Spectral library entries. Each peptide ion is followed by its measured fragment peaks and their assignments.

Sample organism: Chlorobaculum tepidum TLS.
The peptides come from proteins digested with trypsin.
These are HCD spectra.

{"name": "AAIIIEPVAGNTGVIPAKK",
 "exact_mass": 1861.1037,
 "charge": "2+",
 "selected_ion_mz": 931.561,
 "mass_to_charge": [1493.867, 1448.752, 1380.786, 1363.777, 1252.744, 1251.741, 1055.626, 984.580, 857.476, 809.453, 800.452, 792.428, 712.473, 696.367, 679.341, 668.370, 626.377, 597.299, 556.381, 498.291, 483.225, 479.194, 470.297, 443.298, 385.209, 369.250, 341.255, 331.235, 324.228, 298.213, 297.192, 256.165, 245.128, 243.133, 227.175, 217.133, 213.160, 211.144, 199.180, 185.165],
 "abundance": [17.2, 7.7, 20.7, 8.1, 71.2, 58.3, 15.6, 10.7, 16.6, 17.6, 16.2, 7.8, 9.9, 10.9, 10.0, 8.0, 7.8, 7.0, 7.1, 13.8, 6.9, 7.4, 8.4, 62.5, 22.2, 59.3, 25.1, 6.9, 8.1, 13.2, 14.9, 100.0, 15.4, 7.0, 21.9, 10.2, 11.8, 9.9, 14.0, 15.4],
 "ann": ["y(15)", "", "y(14)", "", "y(13) 13C", "y(13)", "y(11)", "y(10)", "", "", "", "", "y(7)", "", "", "", "y(13)^2+", "", "y(5)", "", "", "", "", "y(4)", "", "b(4)", "a(4)", "", "", "int AII", "int PAK", "b(3)", "", "int IE", "int II", "", "int VI", "int IP", "int II-CO", "int VI-CO"]}
Probability: 99%

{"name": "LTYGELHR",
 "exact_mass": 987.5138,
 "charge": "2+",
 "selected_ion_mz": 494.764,
 "mass_to_charge": [952.933, 876.435, 875.436, 842.467, 805.404, 787.398, 778.290, 774.390, 718.376, 712.309, 648.310, 632.337, 619.307, 614.326, 611.326, 565.240, 554.307, 508.216, 504.279, 501.241, 463.258, 444.225, 425.263, 402.245, 393.190, 387.698, 360.863, 329.193, 312.178, 277.119, 262.085, 254.150, 249.123, 245.075, 237.124, 231.113, 217.064, 215.139, 187.144, 185.128],
 "abundance": [7.7, 33.0, 21.5, 8.2, 100.0, 8.0, 7.5, 60.1, 16.8, 18.9, 39.8, 9.3, 51.6, 29.6, 56.3, 43.3, 11.2, 10.1, 19.7, 56.1, 7.5, 7.1, 12.5, 10.8, 10.8, 15.7, 7.5, 18.7, 9.2, 9.1, 12.0, 7.0, 60.4, 7.2, 15.1, 33.8, 10.8, 18.2, 20.5, 19.5],
 "ann": ["", "", "y(7)", "", "", "", "", "y(6)", "", "", "", "", "", "", "y(5)", "", "y(4)", "", "", "", "", "", "y(3)", "", "", "y(6)^2+", "", "", "y(2)", "", "", "", "", "", "", "", "", "b(2)", "a(2)", ""]}
Probability: 99%

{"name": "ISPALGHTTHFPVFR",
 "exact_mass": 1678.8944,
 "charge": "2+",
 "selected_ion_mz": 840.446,
 "mass_to_charge": [1480.791, 1382.737, 1312.697, 1311.691, 1198.612, 1181.592, 1141.593, 1004.529, 903.482, 831.945, 808.943, 808.442, 802.435, 799.933, 786.429, 784.414, 783.911, 740.897, 740.396, 731.891, 731.394, 714.345, 692.369, 665.376, 656.351, 600.310, 562.294, 518.308, 476.262, 448.266, 376.154, 369.213, 329.182, 282.181, 268.166, 261.126, 256.129, 233.131, 216.098, 197.129],
 "abundance": [5.9, 4.8, 6.3, 5.5, 27.4, 3.8, 10.2, 24.4, 16.3, 6.8, 100.0, 66.7, 9.4, 3.2, 9.0, 7.8, 5.6, 26.0, 19.1, 8.1, 5.2, 4.4, 4.3, 13.0, 6.0, 6.5, 3.4, 22.9, 5.5, 3.4, 5.4, 5.5, 3.9, 5.8, 3.6, 4.3, 7.5, 7.1, 7.2, 3.4],
 "ann": ["", "y(12)", "y(11) 13C", "y(11)", "y(10)", "y(10)-NH3", "y(9)", "y(8)", "y(7)", "precursor-NH3^2+", "", "", "y(6)", "", "", "y(14)^2+ 13C", "y(14)^2+", "y(13)^2+ 13C", "y(13)^2+", "y(13)-H2O^2+ 13C", "y(13)-H2O^2+", "", "", "y(5)", "y(11)^2+", "", "y(9)-H2O^2+", "y(4)", "int PALGH", "", "", "b(4)", "", "int PAL", "", "", "int SPA", "", "", ""]}
Probability: 90%

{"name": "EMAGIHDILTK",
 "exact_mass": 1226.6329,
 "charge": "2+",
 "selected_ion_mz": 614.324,
 "mass_to_charge": [1063.520, 967.556, 962.474, 896.518, 867.403, 849.391, 839.495, 754.319, 736.308, 726.414, 720.403, 708.399, 649.364, 607.320, 605.318, 596.313, 589.355, 586.350, 579.325, 562.297, 549.804, 536.281, 494.235, 484.282, 479.262, 474.328, 448.763, 423.198, 371.139, 366.176, 363.711, 361.246, 314.117, 261.090, 253.093, 248.160, 243.080, 233.095, 230.150, 185.092],
 "abundance": [15.3, 76.4, 29.4, 45.2, 18.7, 32.1, 12.3, 20.2, 53.7, 88.3, 20.2, 12.1, 11.3, 31.6, 67.2, 14.4, 34.5, 18.0, 12.1, 13.1, 11.2, 11.9, 19.9, 39.9, 24.3, 22.6, 17.9, 18.7, 28.2, 24.2, 19.0, 13.3, 30.5, 29.3, 29.5, 68.8, 16.7, 100.0, 25.0, 69.3],
 "ann": ["b(10)-H2O", "y(9)", "b(9)-H2O", "y(8)", "b(8)", "b(8)-H2O", "y(7)", "b(7)", "b(7)-H2O", "y(6)", "", "y(6)-H2O", "", "", "precursor-H2O^2+", "", "y(5)", "", "", "", "y(10)^2+", "", "", "y(9)^2+", "int IHDI", "y(4)", "y(8)^2+", "int GIHD", "b(4)-H2O", "int IHD", "y(6)^2+", "y(3)", "b(3)-H2O", "b(2)", "int HD", "y(2)", "b(2)-H2O", "a(2)", "y(2)-H2O", ""]}
Probability: 99%